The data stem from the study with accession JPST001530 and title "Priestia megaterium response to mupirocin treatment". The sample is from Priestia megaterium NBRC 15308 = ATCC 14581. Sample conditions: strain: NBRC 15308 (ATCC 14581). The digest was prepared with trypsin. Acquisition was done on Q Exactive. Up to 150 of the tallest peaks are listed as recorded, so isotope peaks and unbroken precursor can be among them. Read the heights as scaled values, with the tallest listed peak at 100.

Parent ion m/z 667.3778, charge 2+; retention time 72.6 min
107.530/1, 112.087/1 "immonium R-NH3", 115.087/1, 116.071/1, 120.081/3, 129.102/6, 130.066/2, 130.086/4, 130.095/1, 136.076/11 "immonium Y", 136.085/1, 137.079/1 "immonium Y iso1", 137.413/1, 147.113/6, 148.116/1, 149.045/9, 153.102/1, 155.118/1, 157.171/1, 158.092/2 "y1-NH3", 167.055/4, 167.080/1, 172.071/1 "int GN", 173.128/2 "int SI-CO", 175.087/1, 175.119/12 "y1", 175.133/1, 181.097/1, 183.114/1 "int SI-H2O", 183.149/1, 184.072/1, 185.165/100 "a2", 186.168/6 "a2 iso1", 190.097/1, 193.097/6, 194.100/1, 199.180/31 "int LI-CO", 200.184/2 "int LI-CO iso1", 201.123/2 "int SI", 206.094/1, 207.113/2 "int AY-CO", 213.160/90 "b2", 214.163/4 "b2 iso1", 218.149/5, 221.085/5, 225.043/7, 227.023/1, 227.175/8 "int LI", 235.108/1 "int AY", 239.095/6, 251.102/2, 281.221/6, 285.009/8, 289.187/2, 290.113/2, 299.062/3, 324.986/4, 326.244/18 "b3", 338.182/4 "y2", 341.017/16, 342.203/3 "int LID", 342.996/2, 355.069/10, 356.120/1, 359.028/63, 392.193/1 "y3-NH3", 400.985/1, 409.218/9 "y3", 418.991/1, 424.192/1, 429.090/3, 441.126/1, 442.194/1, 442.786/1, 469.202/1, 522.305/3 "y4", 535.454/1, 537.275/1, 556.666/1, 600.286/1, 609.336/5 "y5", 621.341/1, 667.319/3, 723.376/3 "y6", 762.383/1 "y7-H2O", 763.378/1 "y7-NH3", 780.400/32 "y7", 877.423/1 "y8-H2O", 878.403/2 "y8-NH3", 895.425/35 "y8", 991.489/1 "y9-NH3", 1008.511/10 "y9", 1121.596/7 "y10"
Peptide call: LVLIDGNSIAYR - 0.99
Precursor mass error: +0.7 ppm
Bond coverage: 10 of 11
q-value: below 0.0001
Protein match: DNA polymerase I (polA, A0A0B6AR00)
Protein's organism: Priestia megaterium
Precursor neutral mass: 1332.741 Da